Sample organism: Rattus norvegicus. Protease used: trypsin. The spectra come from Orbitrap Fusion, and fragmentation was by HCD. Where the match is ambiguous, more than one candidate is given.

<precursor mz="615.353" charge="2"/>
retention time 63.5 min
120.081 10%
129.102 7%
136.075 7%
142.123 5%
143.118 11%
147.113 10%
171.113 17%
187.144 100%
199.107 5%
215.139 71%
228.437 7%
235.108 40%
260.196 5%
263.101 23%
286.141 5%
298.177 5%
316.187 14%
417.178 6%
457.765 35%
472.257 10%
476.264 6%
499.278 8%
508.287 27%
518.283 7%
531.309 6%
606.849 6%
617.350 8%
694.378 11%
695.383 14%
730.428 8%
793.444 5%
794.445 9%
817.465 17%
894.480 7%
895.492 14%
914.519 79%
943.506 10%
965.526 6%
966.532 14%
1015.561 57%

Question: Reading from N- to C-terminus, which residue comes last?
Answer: Lysine (K)

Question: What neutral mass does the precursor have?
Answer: Neutral mass: 1228.691 Da; formula: (m/z − 1.00728) × 2.

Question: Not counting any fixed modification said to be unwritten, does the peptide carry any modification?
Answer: No, none.

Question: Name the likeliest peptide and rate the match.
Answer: TITPSLVEELK, probability 0.99

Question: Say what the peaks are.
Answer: y1-H2O = 129.102 | y1 = 147.113 | internal TP-CO = 171.113 | a2 = 187.144 | internal TP = 199.107 | b2 = 215.139 | y2 = 260.196 | internal TPS = 286.141 | b3-H2O = 298.177 | b3 = 316.187 | y8^2 = 457.765 | y9-H2O^2 = 499.278 | y9^2 = 508.287 | y4 = 518.283 | y5 = 617.350 | y6 = 730.428 | y7 = 817.465 | y8 = 914.519 | y9 = 1015.561

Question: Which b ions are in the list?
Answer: b2 and b3.